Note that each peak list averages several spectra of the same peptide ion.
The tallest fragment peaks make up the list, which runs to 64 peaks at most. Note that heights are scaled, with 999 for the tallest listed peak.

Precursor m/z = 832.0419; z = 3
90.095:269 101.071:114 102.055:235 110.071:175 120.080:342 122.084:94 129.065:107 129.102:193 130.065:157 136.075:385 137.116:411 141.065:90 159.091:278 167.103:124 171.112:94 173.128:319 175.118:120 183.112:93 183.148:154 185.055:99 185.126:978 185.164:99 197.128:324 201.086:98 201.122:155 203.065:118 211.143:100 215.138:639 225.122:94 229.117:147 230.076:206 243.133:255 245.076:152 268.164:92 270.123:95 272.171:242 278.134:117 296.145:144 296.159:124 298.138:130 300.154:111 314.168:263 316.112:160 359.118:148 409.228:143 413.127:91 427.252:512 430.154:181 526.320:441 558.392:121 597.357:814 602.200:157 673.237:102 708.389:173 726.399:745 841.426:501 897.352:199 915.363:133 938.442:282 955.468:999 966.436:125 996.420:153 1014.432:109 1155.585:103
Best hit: ELAGWMC[+58.0055]DVLDSINDEAVIER[+58.0055]
Estimated confidence: 60%
Annotation:
102.06 → a1
159.09 → imm. W
215.14 → a2
225.12 → b2-H2O
229.12 → y3-H2O++
243.13 → b2
296.16 → b3-H2O
314.17 → b3

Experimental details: The sample was sourced from Escherichia coli. How were the ions fragmented? By HCD.